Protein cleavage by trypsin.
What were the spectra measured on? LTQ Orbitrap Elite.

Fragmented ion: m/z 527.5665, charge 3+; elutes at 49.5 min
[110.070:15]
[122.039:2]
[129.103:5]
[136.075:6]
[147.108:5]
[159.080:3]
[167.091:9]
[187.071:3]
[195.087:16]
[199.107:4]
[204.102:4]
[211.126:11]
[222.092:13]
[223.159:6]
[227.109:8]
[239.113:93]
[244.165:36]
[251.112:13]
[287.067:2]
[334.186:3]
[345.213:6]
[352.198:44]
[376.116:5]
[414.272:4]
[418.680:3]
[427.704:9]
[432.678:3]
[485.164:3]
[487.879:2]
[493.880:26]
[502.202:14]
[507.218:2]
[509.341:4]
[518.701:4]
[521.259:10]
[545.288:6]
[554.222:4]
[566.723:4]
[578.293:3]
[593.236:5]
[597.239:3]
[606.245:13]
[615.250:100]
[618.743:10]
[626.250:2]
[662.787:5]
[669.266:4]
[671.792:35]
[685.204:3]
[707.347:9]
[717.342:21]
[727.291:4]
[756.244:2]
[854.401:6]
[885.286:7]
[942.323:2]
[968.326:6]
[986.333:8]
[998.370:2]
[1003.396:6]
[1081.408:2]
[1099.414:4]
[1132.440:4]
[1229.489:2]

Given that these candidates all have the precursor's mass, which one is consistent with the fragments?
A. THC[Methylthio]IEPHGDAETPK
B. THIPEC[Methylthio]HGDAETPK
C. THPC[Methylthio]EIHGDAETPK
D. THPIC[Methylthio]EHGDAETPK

Answer B: THIPEC[Methylthio]HGDAETPK. b and y ions that find a matching peak: 14 for A, 22 for B, 15 for C and 16 for D.

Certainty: confident
Assignments:
- 110.070: imm. H
- 129.103: y1-H2O
- 167.091: internal HG-CO
- 187.071: internal DA
- 195.087: internal HG
- 199.107: internal TP
- 239.113: b2
- 244.165: y2
- 334.186: b3-H2O
- 345.213: y3
- 352.198: b3
- 427.704: y8 2+
- 432.678: b7 2+
- 493.880: y13 3+
- 502.202: y9 2+
- 518.701: b9 2+
- 545.288: y5
- 554.222: b10 2+
- 566.723: y10 2+
- 578.293: b5
- 606.245: y11-H2O 2+
- 615.250: y11 2+
- 618.743: b11 2+
- 662.787: y12-H2O 2+
- 669.266: b12 2+
- 671.792: y12 2+
- 685.204: internal PEC[Methylthio]HGD
- 717.342: y7
- 727.291: b6
- 854.401: y8
- 1003.396: y9
- 1132.440: y10
- 1229.489: y11